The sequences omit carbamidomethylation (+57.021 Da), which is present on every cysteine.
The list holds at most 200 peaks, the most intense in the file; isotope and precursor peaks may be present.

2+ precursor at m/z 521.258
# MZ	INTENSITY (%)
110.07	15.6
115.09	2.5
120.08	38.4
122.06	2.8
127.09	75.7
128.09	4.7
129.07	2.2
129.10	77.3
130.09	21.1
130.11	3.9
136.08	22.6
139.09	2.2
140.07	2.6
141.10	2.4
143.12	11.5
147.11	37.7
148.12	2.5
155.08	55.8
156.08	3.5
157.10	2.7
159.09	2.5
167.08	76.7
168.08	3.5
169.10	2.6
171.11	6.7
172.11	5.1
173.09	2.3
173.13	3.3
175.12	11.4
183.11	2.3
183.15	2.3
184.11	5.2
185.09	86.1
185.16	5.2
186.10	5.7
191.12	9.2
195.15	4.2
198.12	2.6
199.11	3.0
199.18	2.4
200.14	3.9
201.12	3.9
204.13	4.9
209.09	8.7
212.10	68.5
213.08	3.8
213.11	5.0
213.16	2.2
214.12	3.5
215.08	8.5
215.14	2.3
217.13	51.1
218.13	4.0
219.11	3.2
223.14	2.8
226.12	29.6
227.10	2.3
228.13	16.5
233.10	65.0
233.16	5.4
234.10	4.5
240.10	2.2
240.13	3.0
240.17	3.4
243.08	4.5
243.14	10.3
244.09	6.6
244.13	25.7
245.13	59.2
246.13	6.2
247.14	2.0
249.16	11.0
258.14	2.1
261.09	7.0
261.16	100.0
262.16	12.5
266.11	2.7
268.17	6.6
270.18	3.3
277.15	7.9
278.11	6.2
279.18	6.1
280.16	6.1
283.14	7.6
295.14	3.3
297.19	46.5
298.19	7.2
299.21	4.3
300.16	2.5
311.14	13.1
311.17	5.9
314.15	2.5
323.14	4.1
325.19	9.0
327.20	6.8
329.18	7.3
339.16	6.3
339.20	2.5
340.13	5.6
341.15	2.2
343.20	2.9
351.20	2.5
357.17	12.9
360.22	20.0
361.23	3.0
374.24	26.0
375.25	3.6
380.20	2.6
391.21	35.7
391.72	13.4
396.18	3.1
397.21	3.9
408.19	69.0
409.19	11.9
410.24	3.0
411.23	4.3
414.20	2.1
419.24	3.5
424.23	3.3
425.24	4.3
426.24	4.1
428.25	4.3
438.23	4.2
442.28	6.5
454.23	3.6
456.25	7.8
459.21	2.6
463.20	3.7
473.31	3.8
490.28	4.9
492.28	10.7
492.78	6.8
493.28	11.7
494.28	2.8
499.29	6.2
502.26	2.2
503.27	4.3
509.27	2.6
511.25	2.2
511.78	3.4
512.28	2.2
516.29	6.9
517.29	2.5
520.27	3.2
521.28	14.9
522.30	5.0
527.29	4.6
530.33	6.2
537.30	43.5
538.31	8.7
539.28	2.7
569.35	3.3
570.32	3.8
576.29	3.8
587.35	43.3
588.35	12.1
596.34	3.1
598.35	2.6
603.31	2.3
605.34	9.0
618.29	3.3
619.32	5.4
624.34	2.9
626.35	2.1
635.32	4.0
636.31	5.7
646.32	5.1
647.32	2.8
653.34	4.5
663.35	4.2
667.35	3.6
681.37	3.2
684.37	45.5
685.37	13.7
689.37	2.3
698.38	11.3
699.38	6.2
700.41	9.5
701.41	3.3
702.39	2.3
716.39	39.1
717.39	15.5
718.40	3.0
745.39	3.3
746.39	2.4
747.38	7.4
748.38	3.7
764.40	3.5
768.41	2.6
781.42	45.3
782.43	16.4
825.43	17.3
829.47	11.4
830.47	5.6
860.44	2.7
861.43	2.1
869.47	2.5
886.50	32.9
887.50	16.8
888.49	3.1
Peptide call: EMPFYINK
How sure: very high, 99%
Close rivals: none
Explained intensity: 36%; Backbone bonds with an ion: 6 of 7; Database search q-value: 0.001; From protein: R86 (Serpinb9b, Q9DAV6); Position in protein: 182-189; Precursor neutral mass: 1040.501 Da; Residues whose order the peaks leave open: E1-M2
Peak identities: 120.08 F immonium | 129.10 y1-H2O+ | 130.09 y1-NH3+ | 130.11 y1-H2O+ M+1 | 136.08 Y immonium | 147.11 y1+ | 148.12 y1+ M+1 | 233.10 a2+ | 234.10 a2+ M+1 | 243.08 b2-H2O+ | 243.14 y2-H2O+ | 244.13 y2-NH3+ | 261.09 b2+ | 261.16 y2+ | 262.16 y2+ M+1 | 340.13 b3-H2O+ | 374.24 y3+ | 375.25 y3+ M+1 | 391.21 y6++ | 391.72 y6++ M+1 | 408.19 internal-PFY | 409.19 internal-PFY M+1 | 424.23 internal-FYI | 521.28 internal-PFYI | 537.30 y4+ | 538.31 y4+ M+1 | 635.32 internal-PFYIN | 667.35 y5-NH3+ | 684.37 y5+ | 685.37 y5+ M+1 | 764.40 y6-NH3+ | 781.42 y6+ | 782.43 y6+ M+1
Apparently also in the isolation window: HAPLAEQILAGNAVR (3+, m/z 520.62): 175.12 y1+ | 516.29 y5+ | 619.32 b6+ | 700.41 y7+ | 747.38 b7+

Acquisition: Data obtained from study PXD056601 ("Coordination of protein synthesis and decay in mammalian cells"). The sample was obtained from Mus musculus. The digestion used trypsin. The spectra come from Orbitrap Exploris 480, and fragmentation was by HCD.